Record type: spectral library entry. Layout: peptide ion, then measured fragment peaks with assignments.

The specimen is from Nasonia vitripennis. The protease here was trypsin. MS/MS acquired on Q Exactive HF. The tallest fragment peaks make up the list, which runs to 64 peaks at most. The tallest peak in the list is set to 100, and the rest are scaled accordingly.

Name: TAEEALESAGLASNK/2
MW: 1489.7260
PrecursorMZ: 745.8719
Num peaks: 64
110.071 14
129.102 37 y1-H2O
130.086 6 y1-NH3
133.043 6
136.075 12
145.097 53 a2
147.113 18 y1
155.081 7 b2-H2O
173.092 81 b2
175.119 7
200.139 8
201.087 19 AE internal
226.118 8
231.097 9 EE-CO internal
241.082 10 EE-H2O internal
243.134 6 LE internal
244.129 6 y2-NH3
255.145 6
259.092 31 EE internal
261.155 18 y2
284.124 13 b3-H2O
302.134 40 b3
312.118 18 AEE-H2O internal
314.171 6 EAL internal
330.129 43 AEE internal
348.187 42 y3
355.161 8
397.207 10
401.162 10
407.231 16
413.164 12 b4-H2O
419.224 41 y4
425.201 8
431.177 19 b4
457.195 7
474.221 7 a5
484.201 22 b5-H2O
486.254 6
502.214 28 b5
532.307 10 y5
570.278 6
589.330 51 y6
597.288 10 b6-H2O
615.292 10 b6
622.291 6
642.342 7
660.367 34 y7
736.855 7
787.353 15
858.432 20 y9-H2O
876.441 100 y9
886.425 6
905.444 7
914.449 8
989.524 83 y10
991.605 12
1048.571 7
1049.507 9
1060.562 59 y11
1099.579 6
1100.588 7
1171.596 6 y12-H2O
1189.602 32 y12
1318.649 18 y13
Est. probability: 0.99

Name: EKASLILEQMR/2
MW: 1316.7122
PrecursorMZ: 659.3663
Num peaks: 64
101.071 4 imm(Q)
102.055 4 a1
110.072 28
120.081 21
129.102 100
130.086 9
136.076 22
147.112 13
155.118 5
171.113 5
175.119 24 y1
183.150 6
185.165 5
198.087 5
200.140 13 KA internal
201.123 7 SL internal
215.139 5
216.098 8
219.149 5
222.124 9
228.134 14
229.117 4
240.134 38 b2-H2O
244.166 6
258.144 10 b2
269.124 10
272.171 15
273.134 4
287.136 9
289.162 17
293.161 6
311.172 10 b3-H2O
329.182 16 b3
345.225 5
434.219 6 y3
468.273 5
493.278 4
511.288 7 b5-H2O
563.262 14 y4
588.346 6
594.841 7 y10(2+)
624.368 5 b6-H2O
649.367 5
650.356 19 p-H2O(2+)
651.346 5
676.344 36 y5
695.318 4
701.432 6
702.438 11
746.382 7
789.428 38 y6
800.497 6
801.501 11
874.432 4
902.516 19 y7
907.526 5
929.546 8
930.545 23
939.427 19
971.525 5 y8-H2O
989.545 35 y8
1010.473 4
1029.609 12
1060.581 51 y9
Est. probability: 0.99

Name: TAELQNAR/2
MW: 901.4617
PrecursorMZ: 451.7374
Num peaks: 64
70.066 15
72.081 37
74.061 20 a1
84.045 9 imm(E-H2O)
84.081 36
86.097 61 imm(L/I)
87.056 7 imm(N)
88.040 6
101.071 24 imm(Q)
102.055 10 imm(E)
110.071 15
117.103 12
129.102 66
130.086 20
131.081 5
136.076 8
143.081 4
143.118 30
145.097 100 a2
147.113 39
159.076 6
171.076 6
171.113 8
173.078 5
173.092 79 b2
175.119 20 y1
183.113 6
188.103 15
197.129 9
198.087 3
200.139 6
204.134 10
215.139 7
216.097 15
226.118 4
228.133 14
249.160 4
297.156 4
302.135 18 b3
312.663 6
315.166 6
357.667 7
360.199 17 y3
394.197 4
416.212 6
428.746 7
442.262 8
442.754 4
473.309 25
488.258 39 y4
489.254 9
528.275 9
586.387 11
601.341 43 y5
604.281 9
613.341 8
624.315 6
642.319 11
674.383 8
677.337 6
685.456 8
730.383 43 y6
755.398 7
801.413 6
Est. probability: 0.99

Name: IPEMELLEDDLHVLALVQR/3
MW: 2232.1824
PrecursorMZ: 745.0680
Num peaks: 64
175.118 34 y1
183.148 33 a2
187.143 39
199.107 27 PE-CO internal
199.180 13
201.123 25 DL-CO internal
211.143 39 b2
215.138 33
227.102 59 PE internal
229.118 27 DL internal
233.164 37
261.158 15
302.459 12
324.227 13
340.185 15 b3
347.203 16
358.138 17
389.216 26
402.243 15 y3
468.293 25 y8(2+)
476.244 16
487.183 20 PEME internal
515.328 16 y4
524.830 14 y9(2+)
586.368 47 y5
600.268 25 b5
604.302 24
661.795 23
670.383 13
686.352 13
699.449 100 y6
704.372 33 y12(2+)
705.358 21
707.369 53 y18(3+)
711.332 13
713.347 17 b6
718.343 66 b12(2+)
760.928 30 y13(2+)
798.520 67 y7
799.422 21
805.413 25
806.401 17
817.454 66 y14(2+)
865.413 97
881.985 27 y15(2+)
918.492 12
935.588 30 y8
936.572 13
947.504 52 y16(2+)
994.453 92
1012.028 33 y17(2+)
1027.571 13
1060.554 18 y18(2+)
1061.074 16
1093.526 77
1162.565 26
1185.537 16 b10
1206.615 21
1275.645 22
1278.703 12 y11
1407.742 14 y12
1408.768 15
1416.750 18
1520.830 12 y13
Est. probability: 0.99